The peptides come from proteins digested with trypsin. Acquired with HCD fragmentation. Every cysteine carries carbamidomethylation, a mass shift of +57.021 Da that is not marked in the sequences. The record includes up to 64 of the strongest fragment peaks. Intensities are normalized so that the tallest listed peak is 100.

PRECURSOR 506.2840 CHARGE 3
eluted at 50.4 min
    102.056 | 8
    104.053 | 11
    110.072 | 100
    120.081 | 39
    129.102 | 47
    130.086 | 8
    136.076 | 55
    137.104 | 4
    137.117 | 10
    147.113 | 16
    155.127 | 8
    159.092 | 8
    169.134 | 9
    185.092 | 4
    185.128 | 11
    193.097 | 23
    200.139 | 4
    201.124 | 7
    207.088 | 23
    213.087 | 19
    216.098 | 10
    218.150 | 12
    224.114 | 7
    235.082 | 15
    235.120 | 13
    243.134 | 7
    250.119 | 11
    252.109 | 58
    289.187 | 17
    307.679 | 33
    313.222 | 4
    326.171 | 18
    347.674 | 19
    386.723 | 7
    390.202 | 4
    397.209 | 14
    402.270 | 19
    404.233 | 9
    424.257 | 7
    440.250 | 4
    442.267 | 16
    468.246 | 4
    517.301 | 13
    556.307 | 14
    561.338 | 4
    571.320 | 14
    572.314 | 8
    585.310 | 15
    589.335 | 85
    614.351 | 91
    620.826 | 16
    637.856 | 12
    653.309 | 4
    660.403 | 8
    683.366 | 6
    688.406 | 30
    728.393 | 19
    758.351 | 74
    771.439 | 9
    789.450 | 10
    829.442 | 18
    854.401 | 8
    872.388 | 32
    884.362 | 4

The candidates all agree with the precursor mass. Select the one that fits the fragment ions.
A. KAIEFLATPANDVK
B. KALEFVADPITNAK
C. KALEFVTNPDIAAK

KALEFVTNPDIAAK, listed as C.

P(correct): 99%
Interpreted peaks: 614.351 y6; 589.335 b5; 129.102 y1-18; 120.081 immonium F; 307.679 y6^2+; 688.406 b6; 728.393 y7; 402.270 y4; 326.171 int. PDI; 829.442 y8; 289.187 y3; 147.113 y1; 442.267 b4; 397.209 int. PDIA; 571.320 b5-18; 517.301 y5; 218.150 y2; 789.450 b7; 771.439 b7-18; 102.056 immonium E; 660.403 a6; 130.086 y1-17; 572.314 b5-17; 424.257 b4-18; 201.124 y2-17; 561.338 a5; 200.139 b2; 313.222 b3; 468.246 int. PDIAA; 390.202 int. LEF